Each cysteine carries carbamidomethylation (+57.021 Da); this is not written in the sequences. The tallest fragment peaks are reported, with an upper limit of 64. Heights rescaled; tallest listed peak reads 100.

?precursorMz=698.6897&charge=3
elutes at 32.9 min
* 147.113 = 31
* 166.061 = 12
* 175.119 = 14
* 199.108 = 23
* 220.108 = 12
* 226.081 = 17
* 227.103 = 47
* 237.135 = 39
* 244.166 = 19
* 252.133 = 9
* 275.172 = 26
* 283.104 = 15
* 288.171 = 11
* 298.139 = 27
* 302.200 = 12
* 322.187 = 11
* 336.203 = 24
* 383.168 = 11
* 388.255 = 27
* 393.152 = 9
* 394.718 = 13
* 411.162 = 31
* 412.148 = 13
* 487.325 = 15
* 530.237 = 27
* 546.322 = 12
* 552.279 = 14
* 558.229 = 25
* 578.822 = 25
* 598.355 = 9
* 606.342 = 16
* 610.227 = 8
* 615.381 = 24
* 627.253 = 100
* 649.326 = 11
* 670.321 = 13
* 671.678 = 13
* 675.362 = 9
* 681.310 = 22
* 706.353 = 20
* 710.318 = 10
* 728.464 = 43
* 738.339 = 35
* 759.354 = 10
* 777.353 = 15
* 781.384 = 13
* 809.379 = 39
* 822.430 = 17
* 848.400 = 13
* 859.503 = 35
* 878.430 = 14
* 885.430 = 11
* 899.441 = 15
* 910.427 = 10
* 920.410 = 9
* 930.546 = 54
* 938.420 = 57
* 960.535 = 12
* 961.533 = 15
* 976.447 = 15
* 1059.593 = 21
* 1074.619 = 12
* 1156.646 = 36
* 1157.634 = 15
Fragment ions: 147.113 is y1 +K, 275.172 is y3 +GA, 388.255 is y4 +L, 487.325 is y5 +V, 244.166 is y5^2+, 615.381 is y6 +Q, 728.464 is y7 +L, 859.503 is y8 +M, 930.546 is y9 +A, 1059.593 is y10 +E, 1156.646 is y11 +P, 578.822 is y11^2+, 237.135 is b2 +VH, 336.203 is b3 +V, 552.279 is b5 +SE, 681.310 is b6 +E, 738.339 is b7 +G, 809.379 is b8 +A, 938.420 is b9 +E, 598.355 is y6-NH3, 920.410 is b9-H2O, 781.384 is a8, 910.427 is a9, 199.108 is internal EP-CO, 227.103 is internal EP, 298.139 is internal AEP, 670.321 is internal PEAMLQ
Sequences that fit:
1. VHVSEEGAEPEAMLQVLGAK 99%
PTMs: none
Chemical formula: C90H148N24O31S
Theoretical neutral mass: 2093.0463 Da
Bonds covered: 16 of 19
Observed mass: 2093.047 Da
Order not fixed by the main ion series: V1-H2, S4-E5, G18-A19

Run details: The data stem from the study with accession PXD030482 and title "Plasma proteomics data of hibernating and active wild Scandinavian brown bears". The sample material stems from Ursus arctos arctos. The sample: material: blood plasma (EDTA); extract: 50K MWCO filter permeate. Proteins were cut into peptides with trypsin. Tandem mass spectra were obtained on Q Exactive HF by means of HCD fragmentation.